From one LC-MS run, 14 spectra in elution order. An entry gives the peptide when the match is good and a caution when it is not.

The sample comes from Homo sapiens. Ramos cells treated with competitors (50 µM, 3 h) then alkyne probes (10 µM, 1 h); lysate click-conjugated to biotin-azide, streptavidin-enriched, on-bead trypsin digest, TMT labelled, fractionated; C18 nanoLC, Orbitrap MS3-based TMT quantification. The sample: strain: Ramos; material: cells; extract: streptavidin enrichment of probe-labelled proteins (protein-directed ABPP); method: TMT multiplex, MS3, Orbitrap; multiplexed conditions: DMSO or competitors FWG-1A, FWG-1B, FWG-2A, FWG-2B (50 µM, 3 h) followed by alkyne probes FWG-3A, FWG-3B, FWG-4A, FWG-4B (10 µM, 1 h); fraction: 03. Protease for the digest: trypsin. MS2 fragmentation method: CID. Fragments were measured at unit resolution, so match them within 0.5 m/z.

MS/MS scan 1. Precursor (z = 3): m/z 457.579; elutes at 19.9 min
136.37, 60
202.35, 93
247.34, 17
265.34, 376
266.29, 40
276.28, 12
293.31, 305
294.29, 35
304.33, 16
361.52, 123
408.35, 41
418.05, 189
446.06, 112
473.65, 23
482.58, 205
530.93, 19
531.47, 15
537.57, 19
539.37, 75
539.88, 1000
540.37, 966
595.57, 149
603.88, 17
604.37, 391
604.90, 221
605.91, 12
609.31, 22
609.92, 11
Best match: YEDEINK[TMTpro]R
Certainty: firm
Fragment annotation:
- y6(2+), 539.88
- y7(2+), 604.37
- a2, 265.34
- b2, 293.31
- y5(2+), 482.58
- y4(2+), 418.05
- y7-H2O(2+), 595.57
- y3(2+), 361.52
- b3, 408.35
- y5-H2O(2+), 473.65

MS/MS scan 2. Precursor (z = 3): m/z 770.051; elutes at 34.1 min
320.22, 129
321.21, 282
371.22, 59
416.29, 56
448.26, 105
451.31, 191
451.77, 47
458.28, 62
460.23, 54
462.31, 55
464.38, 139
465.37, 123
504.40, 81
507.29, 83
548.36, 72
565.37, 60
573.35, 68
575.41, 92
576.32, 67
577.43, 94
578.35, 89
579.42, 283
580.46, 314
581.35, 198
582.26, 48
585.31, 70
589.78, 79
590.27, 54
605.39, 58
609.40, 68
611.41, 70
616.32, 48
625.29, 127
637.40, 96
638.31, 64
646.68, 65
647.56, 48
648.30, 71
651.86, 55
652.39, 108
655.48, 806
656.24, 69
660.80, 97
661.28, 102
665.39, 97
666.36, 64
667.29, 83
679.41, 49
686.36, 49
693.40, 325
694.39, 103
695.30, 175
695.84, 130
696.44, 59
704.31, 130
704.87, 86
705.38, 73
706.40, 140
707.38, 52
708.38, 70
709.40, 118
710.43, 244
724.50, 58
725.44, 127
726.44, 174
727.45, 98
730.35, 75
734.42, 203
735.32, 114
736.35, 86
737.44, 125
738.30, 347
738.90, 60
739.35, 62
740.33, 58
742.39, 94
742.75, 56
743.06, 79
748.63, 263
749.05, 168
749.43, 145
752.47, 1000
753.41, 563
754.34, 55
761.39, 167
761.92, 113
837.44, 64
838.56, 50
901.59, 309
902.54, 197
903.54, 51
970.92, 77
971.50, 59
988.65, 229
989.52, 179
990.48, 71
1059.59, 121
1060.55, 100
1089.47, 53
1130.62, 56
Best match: GK[TMTpro]EDEGEEAASPM[Oxidation]LQIQR
Certainty: fair
Fragment annotation:
- y7, 901.59
- y8, 988.65
- b4, 734.42
- y8 M+1, 989.52
- y12(2+) or b11-H2O(2+), 695.30
- b11(2+), 704.31
- b9(2+), 625.29
- y9, 1059.59
- b4 M+1, 735.32
- b10(2+), 661.28
- y9 M+1, 1060.55
- y3, 416.29
- y10, 1130.62
- a2, 462.31

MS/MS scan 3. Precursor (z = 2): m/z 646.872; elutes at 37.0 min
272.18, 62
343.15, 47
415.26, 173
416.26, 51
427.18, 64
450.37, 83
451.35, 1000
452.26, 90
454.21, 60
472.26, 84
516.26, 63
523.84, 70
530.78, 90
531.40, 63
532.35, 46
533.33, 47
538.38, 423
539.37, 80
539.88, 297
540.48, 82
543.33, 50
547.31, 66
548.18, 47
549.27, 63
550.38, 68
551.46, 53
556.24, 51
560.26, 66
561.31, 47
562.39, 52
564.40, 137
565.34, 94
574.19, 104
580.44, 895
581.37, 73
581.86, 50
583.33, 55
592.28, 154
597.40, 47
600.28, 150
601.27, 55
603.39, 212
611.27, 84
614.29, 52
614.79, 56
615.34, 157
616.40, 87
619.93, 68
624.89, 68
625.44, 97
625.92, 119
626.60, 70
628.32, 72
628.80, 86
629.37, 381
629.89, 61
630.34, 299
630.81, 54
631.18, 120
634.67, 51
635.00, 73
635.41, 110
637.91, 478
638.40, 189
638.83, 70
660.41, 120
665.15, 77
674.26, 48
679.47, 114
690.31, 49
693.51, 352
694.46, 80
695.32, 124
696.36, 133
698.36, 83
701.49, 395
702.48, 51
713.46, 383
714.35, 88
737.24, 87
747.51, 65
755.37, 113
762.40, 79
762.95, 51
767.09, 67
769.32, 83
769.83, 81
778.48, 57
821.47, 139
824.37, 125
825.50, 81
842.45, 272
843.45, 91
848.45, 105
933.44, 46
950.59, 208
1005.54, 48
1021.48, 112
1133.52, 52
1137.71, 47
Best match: TLQEQLEK[TMTpro]
Certainty: firm
Fragment annotation:
- y1, 451.35
- y2, 580.44
- precursor-H2O(2+), 637.91
- b6, 713.46
- y3, 693.51
- y6(2+), 539.88
- b7, 842.45
- y5, 950.59
- b5, 600.28
- y4, 821.47
- b6-NH3, 696.36
- b7-H2O, 824.37
- b6-H2O, 695.32
- b7 M+1, 843.45
- y1 M+1, 452.26
- b6 M+1, 714.35
- b4, 472.26
- b7-H2O M+1, 825.50
- y3 M+1, 694.46
- y2 M+1, 581.37
- b4-H2O, 454.21
- b5 M+1, 601.27
- b5-NH3, 583.33
- y2-H2O, 562.39
- b3, 343.15

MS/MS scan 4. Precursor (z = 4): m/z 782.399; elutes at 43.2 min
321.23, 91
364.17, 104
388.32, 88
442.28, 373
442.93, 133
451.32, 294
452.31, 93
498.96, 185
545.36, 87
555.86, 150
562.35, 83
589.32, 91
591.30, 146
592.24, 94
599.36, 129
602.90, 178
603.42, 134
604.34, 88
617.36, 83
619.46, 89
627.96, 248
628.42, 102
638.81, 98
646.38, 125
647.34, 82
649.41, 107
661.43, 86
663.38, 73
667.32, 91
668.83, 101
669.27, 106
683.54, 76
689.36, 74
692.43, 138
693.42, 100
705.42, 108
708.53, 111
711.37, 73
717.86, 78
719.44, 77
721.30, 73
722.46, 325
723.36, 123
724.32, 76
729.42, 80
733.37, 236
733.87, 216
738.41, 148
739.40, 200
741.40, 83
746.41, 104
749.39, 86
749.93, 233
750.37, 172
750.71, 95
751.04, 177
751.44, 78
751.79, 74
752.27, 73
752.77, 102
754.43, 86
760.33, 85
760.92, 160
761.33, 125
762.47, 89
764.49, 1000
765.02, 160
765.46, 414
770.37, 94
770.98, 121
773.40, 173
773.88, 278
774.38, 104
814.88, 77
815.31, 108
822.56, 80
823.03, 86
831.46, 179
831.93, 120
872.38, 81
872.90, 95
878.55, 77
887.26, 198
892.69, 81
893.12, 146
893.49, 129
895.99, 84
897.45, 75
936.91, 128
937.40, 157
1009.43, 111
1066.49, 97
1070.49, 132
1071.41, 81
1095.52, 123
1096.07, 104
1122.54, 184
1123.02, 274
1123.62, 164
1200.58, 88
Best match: K[TMTpro]EEEEEEEEYDEGSNLK[TMTpro]K[TMTpro]
Certainty: good
Close rivals: [TMTpro]-KEEEEEEEEYDEGSNLK[TMTpro]K[TMTpro] [speculative]
The site of the modification is ambiguous.
Fragment annotation (first sequence):
- y2(2+), 442.28
- y1, 451.32
- b9(2+), 733.37
- b16(2+), 1122.54
- y9(2+), 831.46
- b12(2+), 936.91
- y1 M+1, 452.31
- b2-NH3, 545.36
- y10(2+), 895.99
- b2, 562.35
- b11(2+), 872.38
- y9-H2O(2+), 822.56
- b10(2+), 814.88
- a3, 663.38

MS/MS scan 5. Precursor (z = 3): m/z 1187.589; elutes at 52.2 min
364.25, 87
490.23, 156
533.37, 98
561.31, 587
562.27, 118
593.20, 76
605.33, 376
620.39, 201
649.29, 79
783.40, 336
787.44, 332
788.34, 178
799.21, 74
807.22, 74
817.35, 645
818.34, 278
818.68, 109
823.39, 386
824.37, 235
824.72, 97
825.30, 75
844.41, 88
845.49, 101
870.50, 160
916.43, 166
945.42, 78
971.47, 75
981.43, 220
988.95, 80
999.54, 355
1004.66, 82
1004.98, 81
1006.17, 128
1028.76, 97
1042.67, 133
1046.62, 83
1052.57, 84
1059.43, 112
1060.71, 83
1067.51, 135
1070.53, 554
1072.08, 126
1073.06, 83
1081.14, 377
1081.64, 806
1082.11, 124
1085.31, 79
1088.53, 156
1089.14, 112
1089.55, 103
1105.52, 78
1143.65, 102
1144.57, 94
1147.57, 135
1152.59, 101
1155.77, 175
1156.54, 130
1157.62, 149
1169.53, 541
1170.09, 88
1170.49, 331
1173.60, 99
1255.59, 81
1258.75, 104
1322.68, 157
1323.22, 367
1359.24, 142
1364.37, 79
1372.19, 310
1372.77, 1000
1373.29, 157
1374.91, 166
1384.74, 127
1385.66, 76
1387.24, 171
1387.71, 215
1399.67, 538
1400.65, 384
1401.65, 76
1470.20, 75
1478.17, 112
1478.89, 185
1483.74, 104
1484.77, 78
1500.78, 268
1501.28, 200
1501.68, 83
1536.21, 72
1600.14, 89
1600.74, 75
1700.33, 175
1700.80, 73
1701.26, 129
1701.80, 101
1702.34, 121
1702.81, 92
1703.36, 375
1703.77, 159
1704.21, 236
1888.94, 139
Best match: no peptide assigned

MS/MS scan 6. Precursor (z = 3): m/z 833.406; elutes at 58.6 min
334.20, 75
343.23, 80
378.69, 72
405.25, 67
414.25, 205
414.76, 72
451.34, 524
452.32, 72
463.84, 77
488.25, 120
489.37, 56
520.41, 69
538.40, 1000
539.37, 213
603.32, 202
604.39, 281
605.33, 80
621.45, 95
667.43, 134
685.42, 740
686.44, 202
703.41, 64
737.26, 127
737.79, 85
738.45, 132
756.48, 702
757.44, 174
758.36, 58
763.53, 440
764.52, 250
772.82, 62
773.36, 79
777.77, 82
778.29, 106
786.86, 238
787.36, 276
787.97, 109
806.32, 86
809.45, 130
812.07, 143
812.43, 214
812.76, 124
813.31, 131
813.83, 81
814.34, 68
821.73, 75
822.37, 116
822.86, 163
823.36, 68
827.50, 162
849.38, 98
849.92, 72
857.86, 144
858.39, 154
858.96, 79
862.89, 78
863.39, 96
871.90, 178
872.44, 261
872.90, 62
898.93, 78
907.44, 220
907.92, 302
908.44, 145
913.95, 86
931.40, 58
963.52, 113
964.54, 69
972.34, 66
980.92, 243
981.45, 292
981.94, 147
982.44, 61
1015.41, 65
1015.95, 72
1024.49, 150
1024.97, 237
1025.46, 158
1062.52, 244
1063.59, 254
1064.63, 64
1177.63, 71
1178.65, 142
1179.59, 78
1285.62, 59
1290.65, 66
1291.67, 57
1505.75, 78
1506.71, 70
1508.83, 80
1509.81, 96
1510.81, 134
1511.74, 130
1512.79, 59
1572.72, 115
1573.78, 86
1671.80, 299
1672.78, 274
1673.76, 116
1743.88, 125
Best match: VTGEADVEFATHEDAVAAM[Oxidation]SK[TMTpro]
Certainty: firm
Fragment annotation:
- y2, 538.40
- y3, 685.42
- y4, 756.48
- y1, 451.34
- b16, 1671.80
- b16 M+1, 1672.78
- b19(2+), 980.92
- b15(2+), 786.86
- b18(2+), 907.44
- y2 M+1, 539.37
- y5(2+), 414.25
- y3 M+1, 686.44
- b17(2+), 871.90
- y4 M+1, 757.44
- y5, 827.50
- b20(2+), 1024.49
- y3-H2O, 667.43
- y4-H2O, 738.45
- y5-H2O, 809.45
- b15, 1572.72
- y15(2+), 963.52
- y13(2+), 849.38
- y9(2+), 621.45
- b15 M+1, 1573.78
- y14(2+), 913.95
- y3(2+), 343.23
- b17-H2O(2+), 862.89
- y6(2+), 463.84
- y4(2+), 378.69
- y1 M+1, 452.32
- y2-H2O, 520.41

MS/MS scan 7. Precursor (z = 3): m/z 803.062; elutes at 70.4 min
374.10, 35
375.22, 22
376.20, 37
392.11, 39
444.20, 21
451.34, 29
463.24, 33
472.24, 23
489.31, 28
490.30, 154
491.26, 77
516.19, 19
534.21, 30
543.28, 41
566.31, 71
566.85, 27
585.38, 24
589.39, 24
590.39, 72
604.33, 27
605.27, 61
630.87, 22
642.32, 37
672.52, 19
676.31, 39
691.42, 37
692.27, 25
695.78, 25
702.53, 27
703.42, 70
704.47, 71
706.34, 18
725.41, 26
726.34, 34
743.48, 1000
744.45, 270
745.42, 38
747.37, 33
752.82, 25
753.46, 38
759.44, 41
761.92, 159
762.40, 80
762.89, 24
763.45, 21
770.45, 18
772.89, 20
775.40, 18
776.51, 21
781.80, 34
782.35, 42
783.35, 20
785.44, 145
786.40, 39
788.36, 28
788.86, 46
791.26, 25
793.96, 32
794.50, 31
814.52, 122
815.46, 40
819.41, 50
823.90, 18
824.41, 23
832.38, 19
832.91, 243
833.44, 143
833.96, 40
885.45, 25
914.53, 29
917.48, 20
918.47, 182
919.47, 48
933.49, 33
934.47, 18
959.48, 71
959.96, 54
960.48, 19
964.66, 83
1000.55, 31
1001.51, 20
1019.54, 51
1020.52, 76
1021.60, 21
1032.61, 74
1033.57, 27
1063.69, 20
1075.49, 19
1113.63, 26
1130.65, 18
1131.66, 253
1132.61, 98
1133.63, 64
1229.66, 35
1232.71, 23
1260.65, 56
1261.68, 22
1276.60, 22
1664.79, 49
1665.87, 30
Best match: [TMTpro]-GQ[Deamidated]VGGDVNVEM[Oxidation]DAAPGVDLSR
Certainty: firm
Fragment annotation:
- y7, 743.48
- y7 M+1, 744.45
- b9, 1131.66
- b14(2+), 832.91
- b7, 918.47
- b12(2+), 761.92
- y4, 490.30
- y8, 814.52
- b9 M+1, 1132.61
- b8, 1032.61
- b3, 590.39
- b5, 704.47
- b10, 1260.65
- b6, 819.41
- b14, 1664.79
- b7 M+1, 919.47
- y8 M+1, 815.46
- y10, 1000.55
- b14 M+1, 1665.87
- b8 M+1, 1033.57
- y7-H2O, 725.41
- b9-H2O, 1113.63
- y9, 885.45
- y5, 589.39
- b10 M+1, 1261.68
- y12, 1276.60
- y10 M+1, 1001.51

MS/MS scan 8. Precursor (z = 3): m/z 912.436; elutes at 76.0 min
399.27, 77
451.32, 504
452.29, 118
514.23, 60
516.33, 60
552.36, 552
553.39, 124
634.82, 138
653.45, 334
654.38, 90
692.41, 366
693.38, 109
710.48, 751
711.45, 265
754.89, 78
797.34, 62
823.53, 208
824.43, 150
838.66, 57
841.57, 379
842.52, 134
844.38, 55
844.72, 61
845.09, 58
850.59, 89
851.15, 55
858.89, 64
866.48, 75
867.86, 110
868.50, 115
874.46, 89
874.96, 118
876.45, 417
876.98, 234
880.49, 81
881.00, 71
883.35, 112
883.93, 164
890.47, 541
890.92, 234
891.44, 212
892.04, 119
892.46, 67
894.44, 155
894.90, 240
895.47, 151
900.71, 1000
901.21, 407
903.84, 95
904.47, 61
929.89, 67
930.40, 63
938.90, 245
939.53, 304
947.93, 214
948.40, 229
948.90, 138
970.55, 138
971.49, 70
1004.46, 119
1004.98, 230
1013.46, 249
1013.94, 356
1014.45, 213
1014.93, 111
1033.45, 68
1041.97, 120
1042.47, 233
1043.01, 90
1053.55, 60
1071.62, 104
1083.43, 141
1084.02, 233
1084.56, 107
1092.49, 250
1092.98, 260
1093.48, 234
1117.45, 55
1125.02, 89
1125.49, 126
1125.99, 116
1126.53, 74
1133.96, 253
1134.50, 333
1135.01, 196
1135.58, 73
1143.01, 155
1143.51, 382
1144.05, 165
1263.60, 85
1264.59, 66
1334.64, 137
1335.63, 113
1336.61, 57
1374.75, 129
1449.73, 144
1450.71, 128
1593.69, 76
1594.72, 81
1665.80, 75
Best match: DAPSLEEVEGHVADGSATEMGTTK[TMTpro]
Certainty: firm
Fragment annotation:
- y4, 710.48
- y2, 552.36
- y1, 451.32
- y5, 841.57
- y4-H2O, 692.41
- y3, 653.45
- y4 M+1, 711.45
- b22(2+), 1092.49
- b20(2+), 1013.46
- b19-H2O(2+) or y16-H2O(2+), 938.90
- b19(2+) or y16(2+), 947.93
- y5-H2O, 823.53
- b23(2+), 1143.01
- b14, 1449.73
- y6, 970.55
- b13, 1334.64
- y5 M+1, 842.52
- b14 M+1, 1450.71
- y2 M+1, 553.39
- b21(2+), 1041.97
- b20-H2O(2+), 1004.46
- y1 M+1, 452.29
- b13 M+1, 1335.63
- b18(2+) or y15(2+), 883.35
- y4-H2O M+1, 693.38
- y7, 1071.62
- y3 M+1, 654.38
- b12, 1263.60
- b16 M+1, 1594.72
- b16, 1593.69
- y6 M+1, 971.49
- b12 M+1, 1264.59
- b16(2+), 797.34
- b10(2+), 514.23

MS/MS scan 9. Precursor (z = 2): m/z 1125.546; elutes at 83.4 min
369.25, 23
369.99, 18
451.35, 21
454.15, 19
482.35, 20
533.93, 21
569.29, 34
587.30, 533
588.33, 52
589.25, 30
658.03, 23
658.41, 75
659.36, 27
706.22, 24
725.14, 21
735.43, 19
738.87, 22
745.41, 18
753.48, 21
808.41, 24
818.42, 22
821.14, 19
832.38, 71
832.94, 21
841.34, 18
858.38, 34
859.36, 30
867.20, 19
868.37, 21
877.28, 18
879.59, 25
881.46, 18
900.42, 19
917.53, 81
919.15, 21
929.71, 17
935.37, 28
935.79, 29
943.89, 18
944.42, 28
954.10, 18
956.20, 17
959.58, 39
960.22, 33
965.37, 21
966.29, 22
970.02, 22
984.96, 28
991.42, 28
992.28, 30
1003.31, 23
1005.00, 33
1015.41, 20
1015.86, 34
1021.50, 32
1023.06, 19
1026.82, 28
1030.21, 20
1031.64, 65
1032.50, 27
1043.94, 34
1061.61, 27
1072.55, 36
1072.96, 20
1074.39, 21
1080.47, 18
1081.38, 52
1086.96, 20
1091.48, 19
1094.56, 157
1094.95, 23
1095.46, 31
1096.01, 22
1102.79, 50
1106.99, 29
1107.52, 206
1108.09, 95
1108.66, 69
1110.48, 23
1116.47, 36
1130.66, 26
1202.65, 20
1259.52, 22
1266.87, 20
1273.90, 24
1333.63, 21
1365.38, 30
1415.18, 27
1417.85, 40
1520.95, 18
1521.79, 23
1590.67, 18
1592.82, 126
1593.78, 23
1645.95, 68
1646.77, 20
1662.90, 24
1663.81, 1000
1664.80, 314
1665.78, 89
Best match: [TMTpro]-GQVGGDVNVEM[Oxidation]DAAPGVDLS
Certainty: good
Fragment annotation:
- b14, 1663.81
- y6, 587.30
- b14 M+1, 1664.80
- b13, 1592.82
- b7, 917.53
- y7, 658.41
- b8, 1031.64
- y6 M+1, 588.33
- y6-H2O, 569.29
- y10, 991.42
- b8 M+1, 1032.50
- y7 M+1, 659.36
- b9, 1130.66
- b12, 1521.79
- b13 M+1, 1593.78
- b6, 818.42
- y13, 1333.63

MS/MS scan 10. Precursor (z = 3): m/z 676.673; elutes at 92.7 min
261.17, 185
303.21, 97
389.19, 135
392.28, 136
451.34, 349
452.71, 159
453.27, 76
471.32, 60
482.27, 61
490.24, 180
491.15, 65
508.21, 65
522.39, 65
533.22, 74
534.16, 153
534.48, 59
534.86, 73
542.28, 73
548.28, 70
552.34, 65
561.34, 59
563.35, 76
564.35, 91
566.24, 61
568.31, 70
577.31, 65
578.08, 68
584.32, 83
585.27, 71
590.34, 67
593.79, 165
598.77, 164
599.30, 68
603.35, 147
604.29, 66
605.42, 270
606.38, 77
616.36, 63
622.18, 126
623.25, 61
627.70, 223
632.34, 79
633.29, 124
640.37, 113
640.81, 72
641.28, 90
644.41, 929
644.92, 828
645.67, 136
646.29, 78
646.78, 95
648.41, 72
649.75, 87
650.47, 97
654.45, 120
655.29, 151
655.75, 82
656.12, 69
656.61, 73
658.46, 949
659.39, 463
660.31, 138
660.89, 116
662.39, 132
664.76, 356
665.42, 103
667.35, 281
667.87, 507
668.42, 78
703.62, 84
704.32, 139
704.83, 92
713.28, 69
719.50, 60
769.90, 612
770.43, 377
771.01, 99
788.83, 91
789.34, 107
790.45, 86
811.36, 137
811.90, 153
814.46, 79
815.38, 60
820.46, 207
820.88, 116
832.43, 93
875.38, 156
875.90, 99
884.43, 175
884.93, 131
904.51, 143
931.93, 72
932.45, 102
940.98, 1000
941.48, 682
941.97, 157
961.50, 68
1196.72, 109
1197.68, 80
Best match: [TMTpro]-DIENQYETQITQIE
Certainty: good
Fragment annotation:
- b13(2+), 940.98
- b3-H2O, 644.41
- b10(2+), 769.90
- b11(2+), 820.46
- y2, 261.17
- y4, 490.24
- b12(2+), 884.43
- b7(2+), 598.77
- y5, 603.35
- b5, 904.51
- a1, 392.28
- y3, 389.19
- b3, 662.39
- b8-H2O(2+), 640.37
- b7, 1196.72
- y7, 832.43
- b7 M+1, 1197.68
- b2, 533.22
- y8, 961.50
- y5 M+1, 604.29
- y4 M+1, 491.15

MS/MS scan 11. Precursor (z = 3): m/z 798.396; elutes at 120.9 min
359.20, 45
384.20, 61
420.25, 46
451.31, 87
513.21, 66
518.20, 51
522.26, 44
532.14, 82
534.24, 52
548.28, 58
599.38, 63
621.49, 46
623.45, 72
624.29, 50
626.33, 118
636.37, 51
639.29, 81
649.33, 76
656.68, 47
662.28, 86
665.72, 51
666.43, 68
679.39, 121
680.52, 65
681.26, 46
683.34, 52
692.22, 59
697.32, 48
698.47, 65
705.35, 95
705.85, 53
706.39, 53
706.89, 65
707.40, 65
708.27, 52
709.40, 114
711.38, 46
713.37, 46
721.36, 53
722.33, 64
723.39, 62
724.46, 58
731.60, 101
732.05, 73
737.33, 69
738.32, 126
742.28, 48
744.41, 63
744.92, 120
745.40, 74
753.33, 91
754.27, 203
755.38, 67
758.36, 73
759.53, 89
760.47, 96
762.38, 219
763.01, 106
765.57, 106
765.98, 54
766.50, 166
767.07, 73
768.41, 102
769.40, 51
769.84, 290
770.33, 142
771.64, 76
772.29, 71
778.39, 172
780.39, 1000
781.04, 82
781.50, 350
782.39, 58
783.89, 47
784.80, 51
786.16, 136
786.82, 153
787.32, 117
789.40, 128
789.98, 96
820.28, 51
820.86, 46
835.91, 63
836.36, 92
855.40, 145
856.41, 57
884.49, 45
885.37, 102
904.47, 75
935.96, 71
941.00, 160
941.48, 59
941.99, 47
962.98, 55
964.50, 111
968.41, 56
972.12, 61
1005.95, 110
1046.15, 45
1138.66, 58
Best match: [TMTpro]-DIENQYETQITQIEHEV
Certainty: good
Fragment annotation:
- b10(2+), 769.84
- y6, 754.27
- b13(2+), 941.00
- y7, 855.40
- y5, 626.33
- b14(2+), 1005.95
- b3, 662.28
- b5, 904.47
- y6 M+1, 755.38
- y4, 513.21
- y3, 384.20
- y7 M+1, 856.41
- y8, 968.41
- b1, 420.25

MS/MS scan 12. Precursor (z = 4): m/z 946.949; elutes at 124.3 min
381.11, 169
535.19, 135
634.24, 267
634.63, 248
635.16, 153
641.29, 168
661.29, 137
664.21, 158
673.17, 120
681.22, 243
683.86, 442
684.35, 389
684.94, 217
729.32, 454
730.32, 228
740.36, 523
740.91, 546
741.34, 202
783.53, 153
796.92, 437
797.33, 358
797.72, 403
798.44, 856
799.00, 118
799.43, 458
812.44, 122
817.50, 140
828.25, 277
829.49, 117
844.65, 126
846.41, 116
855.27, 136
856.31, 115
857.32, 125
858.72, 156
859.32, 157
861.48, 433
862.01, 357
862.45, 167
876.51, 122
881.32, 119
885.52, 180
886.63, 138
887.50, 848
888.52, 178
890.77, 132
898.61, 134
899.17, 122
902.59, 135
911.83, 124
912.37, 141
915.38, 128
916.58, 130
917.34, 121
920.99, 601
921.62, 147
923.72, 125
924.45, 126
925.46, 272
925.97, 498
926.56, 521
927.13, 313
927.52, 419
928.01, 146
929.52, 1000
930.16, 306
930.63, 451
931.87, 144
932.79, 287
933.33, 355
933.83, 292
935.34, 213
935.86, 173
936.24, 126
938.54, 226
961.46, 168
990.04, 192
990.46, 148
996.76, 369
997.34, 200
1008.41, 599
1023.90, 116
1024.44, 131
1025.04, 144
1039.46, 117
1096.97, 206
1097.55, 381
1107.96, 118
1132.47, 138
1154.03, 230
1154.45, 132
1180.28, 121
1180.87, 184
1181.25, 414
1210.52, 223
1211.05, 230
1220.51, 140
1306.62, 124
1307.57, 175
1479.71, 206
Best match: [TMTpro]-LNEHPGGEEVLLEQAGVDASESFEDVGHSSDAR
Certainty: firm
Fragment annotation:
- b4, 798.44
- b11(2+), 740.36
- y7, 729.32
- b10(2+), 683.86
- b12(2+), 796.92
- b13(2+), 861.48
- y29(3+), 996.76
- y18(2+), 933.33
- y8, 828.25
- y9-H2O or b14(2+), 925.46
- y7 M+1, 730.32
- b11, 1479.71
- y21(2+) or b18(2+), 1096.97
- b19(2+), 1132.47
- b3, 661.29
- y5, 535.19
- y12, 1306.62

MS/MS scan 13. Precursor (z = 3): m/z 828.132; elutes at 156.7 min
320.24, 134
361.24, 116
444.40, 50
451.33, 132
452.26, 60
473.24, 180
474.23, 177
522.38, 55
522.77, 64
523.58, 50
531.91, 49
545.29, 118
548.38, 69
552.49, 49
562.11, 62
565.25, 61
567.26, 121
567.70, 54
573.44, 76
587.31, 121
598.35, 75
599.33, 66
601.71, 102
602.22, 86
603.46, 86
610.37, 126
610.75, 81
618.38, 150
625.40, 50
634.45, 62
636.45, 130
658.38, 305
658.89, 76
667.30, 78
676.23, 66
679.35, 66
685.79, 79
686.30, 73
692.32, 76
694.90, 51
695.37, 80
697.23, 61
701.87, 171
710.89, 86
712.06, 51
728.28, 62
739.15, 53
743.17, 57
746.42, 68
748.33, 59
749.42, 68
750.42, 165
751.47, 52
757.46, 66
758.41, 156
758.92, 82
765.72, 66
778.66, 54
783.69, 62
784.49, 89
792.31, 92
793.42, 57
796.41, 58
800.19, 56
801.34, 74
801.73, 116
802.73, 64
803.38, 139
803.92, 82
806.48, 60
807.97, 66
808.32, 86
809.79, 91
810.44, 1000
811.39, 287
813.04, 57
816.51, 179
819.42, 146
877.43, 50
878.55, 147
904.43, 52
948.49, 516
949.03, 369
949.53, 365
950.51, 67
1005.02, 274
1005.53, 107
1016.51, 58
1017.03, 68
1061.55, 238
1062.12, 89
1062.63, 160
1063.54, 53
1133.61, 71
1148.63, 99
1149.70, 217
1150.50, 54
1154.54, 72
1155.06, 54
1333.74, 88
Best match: [TMTpro]-QVTITGSAASISLAQYLIN[Deamidated]AR
Certainty: good
Fragment annotation:
- b16(2+), 948.49
- y8, 949.53
- b11-H2O(2+), 658.38
- b17(2+), 1005.02
- b18(2+), 1061.55
- y10, 1149.70
- b12-H2O(2+) or y13-H2O(2+), 701.87
- y6, 750.42
- y9 or b8, 1062.63
- b13-H2O(2+), 758.41
- y7, 878.55
- y5, 587.31
- y3, 361.24
- b11, 1333.74
- y13(2+) or b12(2+), 710.89
- b10(2+), 610.75
- b9, 1133.61
- y8 M+1, 950.51
- y6 M+1, 751.47

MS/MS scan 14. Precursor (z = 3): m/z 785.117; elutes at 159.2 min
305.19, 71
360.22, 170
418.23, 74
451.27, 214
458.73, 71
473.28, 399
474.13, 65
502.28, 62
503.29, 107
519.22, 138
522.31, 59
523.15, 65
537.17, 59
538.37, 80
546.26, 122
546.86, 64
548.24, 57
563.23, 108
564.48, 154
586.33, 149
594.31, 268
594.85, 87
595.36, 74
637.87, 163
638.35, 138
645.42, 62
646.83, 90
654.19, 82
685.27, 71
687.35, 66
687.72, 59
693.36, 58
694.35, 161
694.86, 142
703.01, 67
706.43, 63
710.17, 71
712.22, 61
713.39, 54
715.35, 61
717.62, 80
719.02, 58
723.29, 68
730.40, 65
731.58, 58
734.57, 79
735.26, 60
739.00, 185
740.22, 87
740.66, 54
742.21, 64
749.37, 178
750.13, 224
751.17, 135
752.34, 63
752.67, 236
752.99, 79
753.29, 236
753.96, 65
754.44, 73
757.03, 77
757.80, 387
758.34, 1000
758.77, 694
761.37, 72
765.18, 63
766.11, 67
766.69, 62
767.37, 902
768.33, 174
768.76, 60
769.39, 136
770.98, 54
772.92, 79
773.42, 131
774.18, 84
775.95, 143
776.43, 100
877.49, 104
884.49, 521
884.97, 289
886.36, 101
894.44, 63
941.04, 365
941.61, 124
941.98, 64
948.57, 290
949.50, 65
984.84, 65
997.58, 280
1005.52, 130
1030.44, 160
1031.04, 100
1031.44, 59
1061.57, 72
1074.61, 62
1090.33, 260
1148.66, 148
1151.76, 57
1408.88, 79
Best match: [TMTpro]-VTITGSAASISLAQYLINAR
Certainty: firm
Fragment annotation:
- b15(2+), 884.49
- y4, 473.28
- b16(2+), 941.04
- y8, 948.57
- b17(2+), 997.58
- b10-H2O(2+), 594.31
- b19(2+), 1090.33
- b13(2+), 739.00
- y6, 749.37
- y3, 360.22
- b11-H2O(2+), 637.87
- y5, 586.33
- y10, 1148.66
- b8, 1005.52
- y7, 877.49
- b5, 776.43
- b11(2+), 646.83
- y9, 1061.57
- y8 M+1, 949.50
- y4 M+1, 474.13
- b9-H2O, 1074.61